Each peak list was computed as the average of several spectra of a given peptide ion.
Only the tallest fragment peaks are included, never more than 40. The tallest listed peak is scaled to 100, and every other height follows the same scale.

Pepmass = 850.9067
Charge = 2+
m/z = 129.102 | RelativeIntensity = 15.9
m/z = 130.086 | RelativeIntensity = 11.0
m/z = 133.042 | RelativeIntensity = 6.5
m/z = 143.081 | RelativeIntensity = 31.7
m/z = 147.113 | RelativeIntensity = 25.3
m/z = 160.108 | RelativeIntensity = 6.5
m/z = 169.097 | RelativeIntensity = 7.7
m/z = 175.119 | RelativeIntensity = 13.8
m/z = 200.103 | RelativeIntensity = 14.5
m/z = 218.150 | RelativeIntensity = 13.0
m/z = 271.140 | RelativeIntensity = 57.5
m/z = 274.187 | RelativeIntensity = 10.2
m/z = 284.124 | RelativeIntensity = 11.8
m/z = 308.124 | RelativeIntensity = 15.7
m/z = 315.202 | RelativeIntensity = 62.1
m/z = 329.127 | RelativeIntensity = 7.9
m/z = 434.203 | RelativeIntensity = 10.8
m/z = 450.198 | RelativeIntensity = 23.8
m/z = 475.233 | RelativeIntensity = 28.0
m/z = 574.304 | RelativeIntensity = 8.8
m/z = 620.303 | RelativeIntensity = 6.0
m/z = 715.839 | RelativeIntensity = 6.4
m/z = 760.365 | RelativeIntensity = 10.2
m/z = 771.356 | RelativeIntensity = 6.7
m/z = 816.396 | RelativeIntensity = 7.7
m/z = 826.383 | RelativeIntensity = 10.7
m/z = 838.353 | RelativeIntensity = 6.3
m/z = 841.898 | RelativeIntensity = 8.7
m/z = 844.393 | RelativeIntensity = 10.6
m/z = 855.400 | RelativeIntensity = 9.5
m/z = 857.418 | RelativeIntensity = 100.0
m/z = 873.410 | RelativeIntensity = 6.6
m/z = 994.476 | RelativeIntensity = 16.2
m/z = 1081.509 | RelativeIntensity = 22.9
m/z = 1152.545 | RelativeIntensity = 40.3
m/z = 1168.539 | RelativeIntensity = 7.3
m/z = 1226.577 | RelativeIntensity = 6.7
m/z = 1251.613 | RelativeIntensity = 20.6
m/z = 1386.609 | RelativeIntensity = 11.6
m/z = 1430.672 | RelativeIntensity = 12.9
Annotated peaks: [(147.113, "y1"), (218.150, "y2"), (315.202, "y3"), (475.233, "y4"), (574.304, "y5"), (760.365, "y7"), (857.418, "y8"), (994.476, "y9"), (1081.509, "y10"), (1152.545, "y11"), (1251.613, "y12"), (1430.672, "y13"), (715.839, "y13++"), (143.081, "b2"), (271.140, "b3"), (450.198, "b4"), (620.303, "b6"), (844.393, "b8"), (1226.577, "b12"), (1386.609, "b13"), (129.102, "y1-H2O"), (130.086, "y1-NH3"), (771.356, "y14-NH3++"), (826.383, "b8-H2O"), (816.396, "a8"), (841.898, "prec-H2O++"), (169.097, "int PA"), (200.103, "int AQ"), (284.124, "int PGE"), (308.124, "int QY[+15.9949]"), (329.127, "int C[+57.0215]PA"), (133.042, "C(cam) immonium")]
Proposed sequence: AAQY[+15.9949]VASHPGEVC[+57.0215]PAK (confidence 99%)
Modifications: oxidation on Y4 and carbamidomethylation on C13
Monoisotopic mass: 1699.7988 Da
Share of listed intensity explained: 90%
Bond coverage: 13 of 15
Source protein: Alkyl hydroperoxide reductase C (ahpC, P0AE08)
Taxon: Escherichia coli

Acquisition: The sample material stems from Escherichia coli. For these spectra the fragmentation method was HCD.